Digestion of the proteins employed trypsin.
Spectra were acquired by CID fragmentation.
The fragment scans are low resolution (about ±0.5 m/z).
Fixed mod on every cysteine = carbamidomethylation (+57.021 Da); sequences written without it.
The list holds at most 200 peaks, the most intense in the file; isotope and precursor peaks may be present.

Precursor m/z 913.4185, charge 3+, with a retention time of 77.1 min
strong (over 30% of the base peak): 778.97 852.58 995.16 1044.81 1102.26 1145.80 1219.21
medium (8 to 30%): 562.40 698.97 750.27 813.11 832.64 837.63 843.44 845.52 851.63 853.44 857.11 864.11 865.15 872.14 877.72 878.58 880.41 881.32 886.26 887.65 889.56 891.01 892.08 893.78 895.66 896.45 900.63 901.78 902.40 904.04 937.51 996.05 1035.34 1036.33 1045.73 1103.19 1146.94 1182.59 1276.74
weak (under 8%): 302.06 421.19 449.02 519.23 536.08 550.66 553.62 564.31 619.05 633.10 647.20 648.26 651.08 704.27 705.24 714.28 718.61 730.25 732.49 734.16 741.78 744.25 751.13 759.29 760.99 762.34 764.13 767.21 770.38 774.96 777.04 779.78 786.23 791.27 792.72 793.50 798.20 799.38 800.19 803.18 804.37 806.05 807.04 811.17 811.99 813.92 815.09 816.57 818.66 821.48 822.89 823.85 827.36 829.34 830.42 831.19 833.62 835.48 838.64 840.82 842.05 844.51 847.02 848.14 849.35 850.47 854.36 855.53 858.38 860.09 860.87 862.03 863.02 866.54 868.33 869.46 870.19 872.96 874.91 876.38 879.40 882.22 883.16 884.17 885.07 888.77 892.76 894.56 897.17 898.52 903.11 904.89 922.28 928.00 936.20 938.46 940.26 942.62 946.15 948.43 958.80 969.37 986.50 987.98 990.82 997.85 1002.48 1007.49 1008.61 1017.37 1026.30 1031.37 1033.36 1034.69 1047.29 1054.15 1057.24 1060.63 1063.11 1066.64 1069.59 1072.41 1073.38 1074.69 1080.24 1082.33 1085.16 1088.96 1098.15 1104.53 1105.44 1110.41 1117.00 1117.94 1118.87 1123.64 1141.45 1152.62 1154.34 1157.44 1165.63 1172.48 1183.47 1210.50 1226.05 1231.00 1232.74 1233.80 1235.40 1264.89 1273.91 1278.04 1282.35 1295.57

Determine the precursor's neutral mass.
Applying (m/z − 1.00728) × 3 yields 2737.234 Da.

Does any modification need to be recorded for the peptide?
Nope.

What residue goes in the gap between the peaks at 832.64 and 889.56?
The residue matching the gap of 56.92 is glycine (G), residue mass 57.02.

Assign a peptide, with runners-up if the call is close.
{"DADFSDVDAVFCCLPHGTTQEIIK": "high"}

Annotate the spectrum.
m/z 995.16: y17²⁺
m/z 852.58: y14²⁺
m/z 1145.80: y20²⁺
m/z 1102.26: y19²⁺
m/z 1044.81: y18²⁺
m/z 778.97: y13²⁺
m/z 1219.21: y21²⁺
m/z 937.51: y16²⁺
m/z 901.78: y15²⁺
m/z 813.11: y21³⁺
m/z 750.27: b7
m/z 865.15: b8
m/z 562.40: y10²⁺
m/z 1276.74: y22²⁺
m/z 1035.34: b10
m/z 889.56: y8
m/z 851.63: y22³⁺
m/z 1036.33: b10 M+1
m/z 857.11: b15²⁺
m/z 1182.59: b11
m/z 832.64: y7
m/z 698.97: y12²⁺
m/z 751.13: b7 M+1
m/z 302.06: b3
m/z 833.62: y7 M+1
m/z 1123.64: y10